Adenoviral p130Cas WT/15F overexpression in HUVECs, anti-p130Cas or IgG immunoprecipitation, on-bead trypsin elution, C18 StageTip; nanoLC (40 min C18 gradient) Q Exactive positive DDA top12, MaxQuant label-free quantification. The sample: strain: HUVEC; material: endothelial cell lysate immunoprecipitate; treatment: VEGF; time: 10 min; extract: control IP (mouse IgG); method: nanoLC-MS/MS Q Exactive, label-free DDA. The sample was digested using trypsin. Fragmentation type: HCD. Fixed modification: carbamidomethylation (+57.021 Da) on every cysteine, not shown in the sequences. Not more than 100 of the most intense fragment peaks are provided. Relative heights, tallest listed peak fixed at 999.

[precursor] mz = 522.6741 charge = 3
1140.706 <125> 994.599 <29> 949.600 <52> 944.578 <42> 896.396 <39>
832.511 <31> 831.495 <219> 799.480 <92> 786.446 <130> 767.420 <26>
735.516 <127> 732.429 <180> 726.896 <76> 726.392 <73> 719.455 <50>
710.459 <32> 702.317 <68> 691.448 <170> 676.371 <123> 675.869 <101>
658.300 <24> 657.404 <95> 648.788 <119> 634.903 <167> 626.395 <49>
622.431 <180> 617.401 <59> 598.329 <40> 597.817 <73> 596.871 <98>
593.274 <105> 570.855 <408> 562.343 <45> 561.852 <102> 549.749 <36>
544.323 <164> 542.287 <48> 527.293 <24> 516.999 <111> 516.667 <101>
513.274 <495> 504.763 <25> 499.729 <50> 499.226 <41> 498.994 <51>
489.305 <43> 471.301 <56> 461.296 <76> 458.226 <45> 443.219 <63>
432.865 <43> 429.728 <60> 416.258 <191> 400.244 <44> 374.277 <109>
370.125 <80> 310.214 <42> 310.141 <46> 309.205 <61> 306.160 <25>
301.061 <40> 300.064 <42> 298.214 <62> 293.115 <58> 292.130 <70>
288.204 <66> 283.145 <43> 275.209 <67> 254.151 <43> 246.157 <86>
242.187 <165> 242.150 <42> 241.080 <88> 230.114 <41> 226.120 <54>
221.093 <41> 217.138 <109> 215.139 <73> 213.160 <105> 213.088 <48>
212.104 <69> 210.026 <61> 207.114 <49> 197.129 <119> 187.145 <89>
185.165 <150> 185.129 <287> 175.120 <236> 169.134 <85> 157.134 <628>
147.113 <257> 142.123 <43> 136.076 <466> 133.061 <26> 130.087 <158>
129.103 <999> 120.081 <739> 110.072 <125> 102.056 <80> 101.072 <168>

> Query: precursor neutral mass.
1565.000 Da, obtained as 3 × (m/z − 1.00728).

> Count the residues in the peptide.
14 residues.

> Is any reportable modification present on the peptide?
No, there is none to report.

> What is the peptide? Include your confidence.
1) AIIKPVIVDKDVKK (0.99)

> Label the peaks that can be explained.
129.10 (y1-H2O) | 157.13 (a2) | 570.86 (y10++) | 185.13 (b2) | 147.11 (y1) | 831.50 (y7) | 622.43 (b6) | 732.43 (y6) | 691.45 (y12++) | 634.90 (y11++) | 130.09 (y1-NH3) | 735.52 (b7) | 1140.71 (y10) | 517.00 (prec-NH3+++) | 374.28 (y3) | 561.85 (y10-H2O++) | 516.67 (prec-H2O+++) | 596.87 (b11++) | 461.30 (y12+++) | 275.21 (y2) | 298.21 (b3) | 309.21 (y5++) | 617.40 (y5) | 498.99 (y13+++) | 626.40 (y11-NH3++) | 562.34 (y10-NH3++) | 458.23 (int. VDKD) | 489.31 (y4) | 310.21 (int. PVI) | 944.58 (y8) | 710.46 (b13++)